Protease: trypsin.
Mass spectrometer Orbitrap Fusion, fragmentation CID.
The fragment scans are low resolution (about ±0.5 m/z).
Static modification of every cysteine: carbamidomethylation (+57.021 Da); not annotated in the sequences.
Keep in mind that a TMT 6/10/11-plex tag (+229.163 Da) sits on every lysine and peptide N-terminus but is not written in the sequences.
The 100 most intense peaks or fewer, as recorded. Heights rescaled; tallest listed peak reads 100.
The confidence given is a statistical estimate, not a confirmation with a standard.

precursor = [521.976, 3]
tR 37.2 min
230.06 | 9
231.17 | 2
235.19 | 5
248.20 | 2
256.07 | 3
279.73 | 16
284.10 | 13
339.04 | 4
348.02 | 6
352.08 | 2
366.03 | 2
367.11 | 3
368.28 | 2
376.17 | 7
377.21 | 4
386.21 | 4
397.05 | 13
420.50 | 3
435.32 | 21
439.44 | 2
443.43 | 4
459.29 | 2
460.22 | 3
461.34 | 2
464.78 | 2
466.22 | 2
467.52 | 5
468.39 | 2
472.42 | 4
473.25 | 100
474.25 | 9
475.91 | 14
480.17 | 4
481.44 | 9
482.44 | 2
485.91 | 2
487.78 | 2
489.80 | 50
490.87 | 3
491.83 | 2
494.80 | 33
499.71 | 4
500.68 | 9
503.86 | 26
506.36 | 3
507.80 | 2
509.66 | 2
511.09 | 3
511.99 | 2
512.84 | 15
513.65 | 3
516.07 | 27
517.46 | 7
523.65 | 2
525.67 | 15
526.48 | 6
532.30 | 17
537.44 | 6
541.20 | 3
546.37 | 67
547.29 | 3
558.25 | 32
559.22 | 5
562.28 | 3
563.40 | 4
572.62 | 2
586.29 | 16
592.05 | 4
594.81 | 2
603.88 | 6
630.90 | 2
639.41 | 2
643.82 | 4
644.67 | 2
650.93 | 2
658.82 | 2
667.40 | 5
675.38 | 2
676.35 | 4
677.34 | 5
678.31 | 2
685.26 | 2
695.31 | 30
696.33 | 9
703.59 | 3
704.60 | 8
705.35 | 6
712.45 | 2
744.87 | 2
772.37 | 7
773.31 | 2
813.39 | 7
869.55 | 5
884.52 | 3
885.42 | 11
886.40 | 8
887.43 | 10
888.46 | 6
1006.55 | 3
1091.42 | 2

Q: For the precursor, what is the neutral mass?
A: Taking the proton mass 1.00728 off the m/z and then multiplying by 3 gives 1562.906 Da.

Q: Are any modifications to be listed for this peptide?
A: No.

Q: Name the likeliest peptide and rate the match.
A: RGDHPWIPK (almost certain, 99%)

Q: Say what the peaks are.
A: 473.25 [y2] | 546.37 [b7 2+] | 489.80 [b6 2+] | 558.25 [b3] | 695.31 [b4] | 516.07 [precursor-H2O 3+] | 503.86 [y6 2+] | 435.32 [y5 2+] | 279.73 [b3 2+] | 586.29 [y3] | 397.05 [b5 2+ or b8 3+] | 696.33 [b4 iso1] | 474.25 [y2 iso1] | 376.17 [y1] | 772.37 [y4] | 869.55 [y5] | 559.22 [b3 iso1] | 386.21 [b1] | 1006.55 [y6] | 773.31 [y4 iso1]